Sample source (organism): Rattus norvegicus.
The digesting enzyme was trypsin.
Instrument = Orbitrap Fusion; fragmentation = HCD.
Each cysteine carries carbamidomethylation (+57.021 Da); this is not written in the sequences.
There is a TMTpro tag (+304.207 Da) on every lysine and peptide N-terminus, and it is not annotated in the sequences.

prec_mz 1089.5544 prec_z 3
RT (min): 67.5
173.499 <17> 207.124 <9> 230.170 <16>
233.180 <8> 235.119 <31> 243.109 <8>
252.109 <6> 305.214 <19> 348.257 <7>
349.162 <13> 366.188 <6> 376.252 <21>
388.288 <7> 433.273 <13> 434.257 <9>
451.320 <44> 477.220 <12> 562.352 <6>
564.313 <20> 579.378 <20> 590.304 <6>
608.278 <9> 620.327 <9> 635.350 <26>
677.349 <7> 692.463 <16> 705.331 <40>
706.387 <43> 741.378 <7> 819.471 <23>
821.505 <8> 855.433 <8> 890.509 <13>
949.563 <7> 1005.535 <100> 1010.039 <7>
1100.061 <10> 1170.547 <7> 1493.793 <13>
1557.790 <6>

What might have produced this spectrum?
AGMAAIADPHNQLDPNSM[Oxidation]YQELQK
Est. probability: 0.99

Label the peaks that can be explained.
[(207.124, "int(PH-CO)"), (235.119, "int(PH)"), (243.109, "int(NQ)"), (252.109, "int(HN)"), (305.214, "cleaved tag"), (348.257, "a1"), (349.162, "int(PHN)"), (376.252, "b1"), (433.273, "b2"), (451.320, "y1"), (477.220, "int(PHNQ)"), (562.352, "y2-NH3"), (564.313, "b3"), (579.378, "y2"), (590.304, "int(PHNQL)"), (620.327, "b10++"), (635.350, "b4"), (677.349, "b11++"), (692.463, "y3"), (705.331, "int(PHNQLD)"), (706.387, "b5"), (741.378, "b12++"), (819.471, "b6"), (821.505, "y4"), (855.433, "b14++"), (890.509, "b7"), (949.563, "y5"), (1005.535, "b8"), (1493.793, "y10-CH4SO"), (1557.790, "y10")]

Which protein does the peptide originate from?
long-chain-fatty-acid--CoA ligase (Slc27a1, Q6GMM8), residues 562 to 585.

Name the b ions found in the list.
b1, b2, b3, b4, b5, b6, b7, b8, b10, b11, b12 and b14.

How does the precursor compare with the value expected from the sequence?
The error is +1.7 ppm, given a calculated m/z of 1089.5525.